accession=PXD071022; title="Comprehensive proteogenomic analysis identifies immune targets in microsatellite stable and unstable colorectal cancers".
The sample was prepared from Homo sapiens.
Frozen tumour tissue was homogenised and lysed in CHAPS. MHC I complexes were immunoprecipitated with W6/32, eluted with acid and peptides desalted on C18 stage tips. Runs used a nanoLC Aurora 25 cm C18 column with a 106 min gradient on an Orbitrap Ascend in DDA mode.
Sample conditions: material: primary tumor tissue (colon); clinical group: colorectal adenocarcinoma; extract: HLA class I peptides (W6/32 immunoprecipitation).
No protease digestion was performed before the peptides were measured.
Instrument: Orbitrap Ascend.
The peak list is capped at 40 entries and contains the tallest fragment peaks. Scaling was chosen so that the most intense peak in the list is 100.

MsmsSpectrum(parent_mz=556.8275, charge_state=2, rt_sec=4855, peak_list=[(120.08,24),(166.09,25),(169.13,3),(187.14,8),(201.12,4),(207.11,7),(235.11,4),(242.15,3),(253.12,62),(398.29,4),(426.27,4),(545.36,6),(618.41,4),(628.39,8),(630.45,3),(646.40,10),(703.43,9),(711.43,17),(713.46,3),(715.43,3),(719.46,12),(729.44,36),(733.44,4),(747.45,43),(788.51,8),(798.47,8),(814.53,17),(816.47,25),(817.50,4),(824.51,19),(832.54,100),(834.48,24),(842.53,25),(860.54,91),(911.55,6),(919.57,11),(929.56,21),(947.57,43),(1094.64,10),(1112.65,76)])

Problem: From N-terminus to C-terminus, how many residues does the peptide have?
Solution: 9 residues.

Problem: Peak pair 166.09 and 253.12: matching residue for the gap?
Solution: The interval measures 87.03 and matches serine (S), residue mass 87.03.

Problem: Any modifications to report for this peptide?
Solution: No modification to report.

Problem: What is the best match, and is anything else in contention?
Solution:
1) RKIFTTISF (prob. 99%)

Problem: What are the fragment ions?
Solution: Imm-F (120.08), y1 (166.09), int IS (201.12), y2-H2O (235.11), y2 (253.12), b3 (398.29), b4 (545.36), a5 (618.41), b5-H2O (628.39), b5 (646.40), a6 (719.46), b6-H2O (729.44), b6 (747.45), a7 (832.54), b7-H2O (842.53), b7 (860.54), a8 (919.57), b8-H2O (929.56), b8 (947.57), parent (1112.65)